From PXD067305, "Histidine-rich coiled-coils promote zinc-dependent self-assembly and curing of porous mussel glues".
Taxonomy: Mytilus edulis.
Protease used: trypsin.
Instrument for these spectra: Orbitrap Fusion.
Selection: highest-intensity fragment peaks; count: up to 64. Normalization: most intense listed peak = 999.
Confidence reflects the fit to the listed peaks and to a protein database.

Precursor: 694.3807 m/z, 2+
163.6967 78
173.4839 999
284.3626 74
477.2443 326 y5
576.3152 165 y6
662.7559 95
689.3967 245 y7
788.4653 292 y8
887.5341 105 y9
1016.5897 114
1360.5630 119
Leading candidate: GSINEVVLVGGSTR
Chance of being right: 90%
Formula: C58H102N18O21
Precursor mass error: +0.1 ppm
Intensity explained: 43%
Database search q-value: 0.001
Stretches of unproven order: G1-E5, G10-R14